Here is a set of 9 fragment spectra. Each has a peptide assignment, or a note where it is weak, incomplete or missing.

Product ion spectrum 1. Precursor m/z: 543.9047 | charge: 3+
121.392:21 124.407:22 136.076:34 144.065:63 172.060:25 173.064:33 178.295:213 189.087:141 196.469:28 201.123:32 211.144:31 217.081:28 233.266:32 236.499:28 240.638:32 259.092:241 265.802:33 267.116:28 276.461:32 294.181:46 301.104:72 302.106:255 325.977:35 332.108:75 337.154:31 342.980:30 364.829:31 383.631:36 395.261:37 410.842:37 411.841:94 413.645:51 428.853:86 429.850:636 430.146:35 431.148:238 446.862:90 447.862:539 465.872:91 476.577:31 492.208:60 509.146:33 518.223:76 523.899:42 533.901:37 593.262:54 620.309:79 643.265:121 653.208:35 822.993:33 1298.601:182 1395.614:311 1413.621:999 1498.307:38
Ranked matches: not identified

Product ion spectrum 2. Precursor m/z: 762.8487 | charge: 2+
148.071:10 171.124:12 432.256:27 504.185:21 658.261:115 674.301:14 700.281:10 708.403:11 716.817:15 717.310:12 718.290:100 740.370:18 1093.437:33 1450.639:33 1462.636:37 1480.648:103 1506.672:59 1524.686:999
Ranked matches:
  AAPEASGTPSSDAVSR with a sodium ion in place of a proton (+21.982 Da) (unlocalised) (confidence 25%)
Fragment ions:
148.071 10 unknown
171.124 12 unknown
432.256 27 y4
504.185 21 unknown
658.261 115 unknown
674.301 14 unknown
700.281 10 unknown
708.403 11 unknown
716.817 15 unknown
717.310 12 unknown
718.290 100 unknown
740.370 18 unknown
1093.437 33 b12
1450.639 33 unknown
1462.636 37 unknown
1480.648 103 unknown
1506.672 59 unknown
1524.686 999 precursor

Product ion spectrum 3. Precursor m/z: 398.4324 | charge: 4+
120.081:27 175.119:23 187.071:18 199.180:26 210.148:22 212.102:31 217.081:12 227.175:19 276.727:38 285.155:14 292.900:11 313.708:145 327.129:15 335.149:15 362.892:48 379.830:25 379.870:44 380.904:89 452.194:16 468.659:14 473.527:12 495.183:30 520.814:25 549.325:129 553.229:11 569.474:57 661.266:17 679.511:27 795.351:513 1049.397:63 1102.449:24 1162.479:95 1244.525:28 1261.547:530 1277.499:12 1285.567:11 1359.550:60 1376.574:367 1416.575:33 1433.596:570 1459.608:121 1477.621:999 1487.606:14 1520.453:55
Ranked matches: unidentified

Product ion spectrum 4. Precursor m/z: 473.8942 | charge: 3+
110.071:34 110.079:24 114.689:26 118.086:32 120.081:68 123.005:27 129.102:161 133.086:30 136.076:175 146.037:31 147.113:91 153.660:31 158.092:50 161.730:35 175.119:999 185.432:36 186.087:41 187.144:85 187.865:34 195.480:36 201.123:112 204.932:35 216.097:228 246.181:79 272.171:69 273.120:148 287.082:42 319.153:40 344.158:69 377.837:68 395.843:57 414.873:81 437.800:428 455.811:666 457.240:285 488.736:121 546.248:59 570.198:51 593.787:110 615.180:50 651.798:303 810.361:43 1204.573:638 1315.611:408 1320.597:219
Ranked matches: unassigned

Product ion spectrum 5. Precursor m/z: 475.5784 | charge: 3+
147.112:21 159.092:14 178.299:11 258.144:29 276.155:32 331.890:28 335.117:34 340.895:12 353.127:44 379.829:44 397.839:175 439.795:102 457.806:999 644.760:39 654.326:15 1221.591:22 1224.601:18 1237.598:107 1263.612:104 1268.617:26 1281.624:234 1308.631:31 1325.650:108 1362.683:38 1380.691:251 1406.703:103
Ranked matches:
  VTK[Carbamidomethyl]EQYNMLGGK (confidence 10%)
  [Carbamidomethyl]-VTKEQYNMLGGK (confidence 10%)
  VTKE[Carbamidomethyl]QYNMLGGK (confidence 10%)
  VTKEQYNM[Carbamidomethyl]LGGK (confidence 5%)
Fragment ions for the first candidate:
147.112 21 y1
159.092 14 unknown
178.299 11 unknown
258.144 29 b4 2+
276.155 32 unknown
331.890 28 unknown
335.117 34 unknown
340.895 12 unknown
353.127 44 unknown
379.829 44 unknown
397.839 175 unknown
439.795 102 unknown
457.806 999 unknown
644.760 39 unknown
654.326 15 y11-H2O 2+
1221.591 22 b10
1224.601 18 y10
1237.598 107 unknown
1263.612 104 unknown
1268.617 26 unknown
1281.624 234 unknown
1308.631 31 y11-NH3
1325.650 108 y11
1362.683 38 unknown
1380.691 251 unknown
1406.703 103 unknown

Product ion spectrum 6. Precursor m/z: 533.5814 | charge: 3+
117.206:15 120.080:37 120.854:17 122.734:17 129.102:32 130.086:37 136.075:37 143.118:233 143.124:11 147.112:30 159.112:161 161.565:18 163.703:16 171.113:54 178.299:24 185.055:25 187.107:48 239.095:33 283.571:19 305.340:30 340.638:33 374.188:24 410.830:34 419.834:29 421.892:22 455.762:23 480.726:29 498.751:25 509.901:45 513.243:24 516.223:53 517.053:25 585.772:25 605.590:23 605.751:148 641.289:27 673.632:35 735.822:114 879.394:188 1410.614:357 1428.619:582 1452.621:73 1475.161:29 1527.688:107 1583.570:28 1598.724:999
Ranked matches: unassigned

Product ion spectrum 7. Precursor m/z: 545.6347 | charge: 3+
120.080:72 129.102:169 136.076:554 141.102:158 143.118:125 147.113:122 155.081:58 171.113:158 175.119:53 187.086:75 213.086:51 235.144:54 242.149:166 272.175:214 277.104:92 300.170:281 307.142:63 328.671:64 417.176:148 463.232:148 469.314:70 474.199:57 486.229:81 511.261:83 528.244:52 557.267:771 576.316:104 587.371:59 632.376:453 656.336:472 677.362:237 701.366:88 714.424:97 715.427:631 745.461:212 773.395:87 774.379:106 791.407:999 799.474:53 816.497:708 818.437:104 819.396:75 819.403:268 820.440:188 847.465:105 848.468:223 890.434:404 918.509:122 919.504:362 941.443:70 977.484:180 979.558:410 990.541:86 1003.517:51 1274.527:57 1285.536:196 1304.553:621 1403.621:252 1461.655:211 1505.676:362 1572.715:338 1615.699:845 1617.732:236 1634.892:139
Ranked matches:
  KVIQYLAYVAS[Formyl]SHK (confidence 45%)
  KVIQYLAYVASS[Formyl]HK (confidence 45%)
Protein match: Myosin-9 (MYH9, P35579)
Fragment ions for the first candidate:
120.080 72 unknown
129.102 169 y1-H2O
136.076 554 immonium Y
141.102 158 unknown
143.118 125 unknown
147.113 122 y1
155.081 58 unknown
171.113 158 unknown
175.119 53 unknown
187.086 75 unknown
213.086 51 unknown
235.144 54 unknown
242.149 166 unknown
272.175 214 unknown
277.104 92 unknown
300.170 281 unknown
307.142 63 unknown
328.671 64 y6 2+
417.176 148 unknown
463.232 148 unknown
469.314 70 b4
474.199 57 unknown
486.229 81 y4
511.261 83 unknown
528.244 52 unknown
557.267 771 y5
576.316 104 unknown
587.371 59 unknown
632.376 453 b5
656.336 472 y6
677.362 237 unknown
701.366 88 unknown
714.424 97 unknown
715.427 631 unknown
745.461 212 b6
773.395 87 unknown
774.379 106 unknown
791.407 999 unknown
799.474 53 b7-NH3
816.497 708 b7
818.437 104 unknown
819.396 75 unknown
819.403 268 y7
820.440 188 unknown
847.465 105 unknown
848.468 223 unknown
890.434 404 y8
918.509 122 unknown
919.504 362 unknown
941.443 70 unknown
977.484 180 unknown
979.558 410 b8
990.541 86 unknown
1003.517 51 y9
1274.527 57 unknown
1285.536 196 unknown
1304.553 621 unknown
1403.621 252 unknown
1461.655 211 unknown
1505.676 362 unknown
1572.715 338 unknown
1615.699 845 unknown
1617.732 236 unknown
1634.892 139 precursor

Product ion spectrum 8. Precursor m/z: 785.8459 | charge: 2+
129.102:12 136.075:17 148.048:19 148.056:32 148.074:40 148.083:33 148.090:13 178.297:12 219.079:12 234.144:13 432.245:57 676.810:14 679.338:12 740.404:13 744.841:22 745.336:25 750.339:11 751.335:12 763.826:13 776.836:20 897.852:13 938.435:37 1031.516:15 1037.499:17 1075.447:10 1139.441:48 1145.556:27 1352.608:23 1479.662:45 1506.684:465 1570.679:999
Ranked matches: unidentified

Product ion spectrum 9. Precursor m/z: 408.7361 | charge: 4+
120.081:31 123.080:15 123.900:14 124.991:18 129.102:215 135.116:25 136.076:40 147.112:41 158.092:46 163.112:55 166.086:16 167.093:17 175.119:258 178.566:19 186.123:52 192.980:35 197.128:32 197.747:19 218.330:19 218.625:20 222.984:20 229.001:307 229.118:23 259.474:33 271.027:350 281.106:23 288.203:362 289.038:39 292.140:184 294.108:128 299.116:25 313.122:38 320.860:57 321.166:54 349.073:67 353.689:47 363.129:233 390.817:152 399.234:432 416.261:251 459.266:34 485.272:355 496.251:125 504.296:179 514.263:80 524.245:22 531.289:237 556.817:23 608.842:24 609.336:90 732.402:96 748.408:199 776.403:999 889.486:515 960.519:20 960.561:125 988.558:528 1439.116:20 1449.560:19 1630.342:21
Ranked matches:
  [Carbamidomethyl]-AGKLDPHLVLDQLR (confidence 55%)
  AGKLDPH[Carbamidomethyl]LVLDQLR (confidence 15%)
Fragment ions for the first candidate:
120.081 31 unknown
123.080 15 unknown
123.900 14 unknown
124.991 18 unknown
129.102 215 unknown
135.116 25 unknown
136.076 40 unknown
147.112 41 unknown
158.092 46 a2
163.112 55 unknown
166.086 16 unknown
167.093 17 unknown
175.119 258 y1
178.566 19 unknown
186.123 52 int GK
192.980 35 unknown
197.128 32 unknown
197.747 19 unknown
218.330 19 unknown
218.625 20 unknown
222.984 20 unknown
229.001 307 unknown
229.118 23 int LD
259.474 33 b7 3+
271.027 350 unknown
281.106 23 unknown
288.203 362 y2
289.038 39 unknown
292.140 184 unknown
294.108 128 unknown
299.116 25 unknown
313.122 38 unknown
320.860 57 unknown
321.166 54 unknown
349.073 67 unknown
353.689 47 unknown
363.129 233 unknown
390.817 152 unknown
399.234 432 y3-NH3
416.261 251 y3
459.266 34 unknown
485.272 355 unknown
496.251 125 unknown
504.296 179 unknown
514.263 80 y4-NH3
524.245 22 unknown
531.289 237 y4
556.817 23 unknown
608.842 24 b11 2+
609.336 90 unknown
732.402 96 unknown
748.408 199 a7
776.403 999 b7
889.486 515 b8
960.519 20 unknown
960.561 125 a9
988.558 528 b9
1439.116 20 unknown
1449.560 19 unknown
1630.342 21 unknown

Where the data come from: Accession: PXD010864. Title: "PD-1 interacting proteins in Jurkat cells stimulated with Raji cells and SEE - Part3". Biological source: Homo sapiens. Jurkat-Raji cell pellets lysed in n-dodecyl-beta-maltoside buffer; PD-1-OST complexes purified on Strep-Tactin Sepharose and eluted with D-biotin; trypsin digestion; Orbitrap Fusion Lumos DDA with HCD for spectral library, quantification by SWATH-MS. Proteolysis: trypsin. The instrument was Orbitrap Fusion Lumos. These are deconvoluted peaks, so an ion of higher charge, the precursor included, can appear at its 1+ m/z.